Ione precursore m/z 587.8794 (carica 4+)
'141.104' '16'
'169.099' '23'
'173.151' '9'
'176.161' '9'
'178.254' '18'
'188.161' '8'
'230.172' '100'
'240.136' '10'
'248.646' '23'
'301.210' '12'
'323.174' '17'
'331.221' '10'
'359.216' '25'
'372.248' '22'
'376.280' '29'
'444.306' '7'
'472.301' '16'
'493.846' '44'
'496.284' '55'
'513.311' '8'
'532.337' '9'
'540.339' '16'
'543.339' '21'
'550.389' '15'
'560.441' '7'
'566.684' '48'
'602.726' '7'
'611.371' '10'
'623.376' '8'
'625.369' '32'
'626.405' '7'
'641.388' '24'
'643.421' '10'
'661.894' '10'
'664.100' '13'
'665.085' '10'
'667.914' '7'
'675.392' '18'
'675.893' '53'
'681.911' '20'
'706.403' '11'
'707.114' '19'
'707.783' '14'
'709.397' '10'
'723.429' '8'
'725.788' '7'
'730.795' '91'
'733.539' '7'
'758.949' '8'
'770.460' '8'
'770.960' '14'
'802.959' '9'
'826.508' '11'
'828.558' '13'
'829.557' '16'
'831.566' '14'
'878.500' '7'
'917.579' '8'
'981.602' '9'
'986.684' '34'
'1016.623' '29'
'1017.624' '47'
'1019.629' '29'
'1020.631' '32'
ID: [TMT6plex]-ELAYK[TMT6plex]GELPGVK[TMT6plex]K[TMT6plex] (0.99)
PTMs: a TMT 6/10/11-plex tag on the N-terminus, a TMT 6/10/11-plex tag on K5, a TMT 6/10/11-plex tag on K12 and a TMT 6/10/11-plex tag on K13; Elemental formula: C98[13C]16H190N20[15N]4O27; Theoretical neutral mass: 2347.4650 Da; Intensity explained: 34%; Bonds covered: 10 of 12; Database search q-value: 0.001; Protein match: Small ribosomal subunit protein uS14 (rpsZ, B8G1X9); Protein's organism: Desulfitobacterium hafniense
Interpreted peaks: 376.280 = y1 +K[TMT6plex] | 733.539 = y2 +K[TMT6plex] | 986.684 = y5 +PGV | 493.846 = y5^2 | 550.389 = y6^2 +L | 643.421 = y8^2 +GE | 602.726 = y10^3 +YK[TMT6plex] | 626.405 = y11^3 +A | 664.100 = y12^3 +L | 359.216 = b1 +[TMT6plex]-E | 472.301 = b2 +L | 543.339 = b3 +A | 706.403 = b4 +Y | 532.337 = b5^2 +K[TMT6plex] | 625.369 = b7^2 +GE | 681.911 = b8^2 +L | 758.949 = b10^2 +PG | 331.221 = a1 | 444.306 = a2 | 230.172 = tag ion

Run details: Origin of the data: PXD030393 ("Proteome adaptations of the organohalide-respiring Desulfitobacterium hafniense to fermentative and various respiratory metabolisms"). Sample origin: Desulfitobacterium hafniense DCB-2. Sample conditions: strain: DCB-2; material: cells; extract: OFF-Gel peptide fraction; fraction: 11. The proteins underwent trypsin digestion. Acquisition details: instrument Orbitrap Fusion Lumos, fragmentation HCD.